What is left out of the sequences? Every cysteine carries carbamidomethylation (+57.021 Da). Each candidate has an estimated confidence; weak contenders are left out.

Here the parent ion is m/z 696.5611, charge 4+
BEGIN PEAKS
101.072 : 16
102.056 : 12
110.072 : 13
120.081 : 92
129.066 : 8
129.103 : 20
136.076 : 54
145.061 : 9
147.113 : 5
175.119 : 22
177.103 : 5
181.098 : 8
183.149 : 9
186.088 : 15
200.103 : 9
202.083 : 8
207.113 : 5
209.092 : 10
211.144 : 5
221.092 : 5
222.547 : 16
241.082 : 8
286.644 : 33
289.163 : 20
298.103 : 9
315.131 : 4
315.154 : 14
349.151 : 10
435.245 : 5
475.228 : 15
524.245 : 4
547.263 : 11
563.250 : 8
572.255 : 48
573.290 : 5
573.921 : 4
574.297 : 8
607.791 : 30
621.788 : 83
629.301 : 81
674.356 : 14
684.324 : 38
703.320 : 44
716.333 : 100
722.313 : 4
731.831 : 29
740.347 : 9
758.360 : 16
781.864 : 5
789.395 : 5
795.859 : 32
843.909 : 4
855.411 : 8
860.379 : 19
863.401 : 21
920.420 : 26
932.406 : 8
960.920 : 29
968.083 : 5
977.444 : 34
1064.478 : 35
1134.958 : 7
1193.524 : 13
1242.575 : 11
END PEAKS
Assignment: FRQDHPSSMGVYGQESGGFSGPGENR, probability 99%
Modified residues: none
Calculated mass: 2782.2154 Da
Protein: RNA-binding protein EWS (EWSR1, Q01844)
Protein positions: 267-292
Measured neutral mass: 2782.215 Da
Order not shown by the fragments: F1-D4, P6-G10, G23-E24
Fragment matches:
mz,ion
101.072,imm. Q
102.056,imm. E
110.072,imm. H
120.081,imm. F
136.076,imm. Y
145.061,SG internal
175.119,y1
186.088,GQ internal
202.083,SGG internal
221.092,YG internal
286.644,y5^2
289.163,y2
315.131,GQE internal
315.154,y6^2
349.151,YGQ internal
475.228,y4
547.263,b4
563.250,b10-18^2
572.255,b10^2
573.921,b15^3
621.788,b11^2
629.301,y6
684.324,b5
703.320,b12^2
716.333,y7
731.831,b13^2
795.859,b14^2
860.379,b15^2
863.401,y8
920.420,y9
932.406,b17^2
960.920,b18^2
977.444,y10
1064.478,y11
1193.524,y12
1242.575,b11

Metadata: This sample is of Homo sapiens origin. Sample details: material: kidney tissue; method: LC-MS/MS, Q Exactive HF. Fragmentation type: HCD.